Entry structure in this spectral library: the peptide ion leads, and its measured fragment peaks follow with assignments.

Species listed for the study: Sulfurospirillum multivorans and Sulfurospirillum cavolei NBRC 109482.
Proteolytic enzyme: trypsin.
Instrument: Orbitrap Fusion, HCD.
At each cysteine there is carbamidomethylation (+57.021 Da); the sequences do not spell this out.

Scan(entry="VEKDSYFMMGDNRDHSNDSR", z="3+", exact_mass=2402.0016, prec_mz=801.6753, masses=[110.0712,129.1022,130.0861,133.0429,147.1128,171.0650,173.4534,175.1189,189.0757,201.1233,226.1185,229.1181,240.1342,244.1292,258.1444,262.1508,288.2029,301.1135,373.1720,454.2291,472.2398,537.2427,550.7447,565.8212,604.2697,623.3369,636.7698,688.3454,702.2904,703.3383,708.3525,715.3126,719.9652,725.6378,728.3978,762.6476,767.8106,769.3823,784.3898,792.3798,792.4169,792.9112,793.8849,795.6732,816.4225,841.3444,917.4731,922.8752,957.3842,957.8837,966.3914,1001.5126,1002.5034,1014.8994,1023.9053,1064.5215,1065.5219,1071.4379,1078.9524,1087.9530,1130.5624,1152.9788,1202.5803,1247.5905], heights=[7.9,100.0,7.2,7.5,16.8,11.5,58.4,18.5,7.4,31.5,8.5,20.6,23.9,10.1,11.0,88.4,12.4,9.4,8.5,11.0,22.5,9.0,60.0,15.4,7.9,8.1,12.7,19.3,15.6,12.6,7.9,27.7,11.3,61.9,11.2,14.6,28.3,24.0,8.3,9.7,46.4,65.5,12.1,9.1,7.1,52.6,8.1,26.2,7.8,20.7,57.3,9.4,9.8,10.7,91.9,7.7,10.2,10.4,8.0,42.5,9.9,10.7,9.7,8.1], ion=["imm(H)","","","","","","","y1","","a2","","b2","int(EK-H2O)","int(KD)","int(EK)","y2","","","int(EKD)","b4-H2O","b4","","y9^2+","","","","y11^2+","","y12^2+","","","y6","","y18^3+","","","y13^2+","","","","","","","precursor-H2O^3+","","y14^2+","","y15^2+","y16-H2O^2+","y16-NH3^2+","y16^2+","","","y17-H2O^2+","y17^2+","","","b18^2+","y18-H2O^2+","y18^2+","","","",""])
P(correct): 99%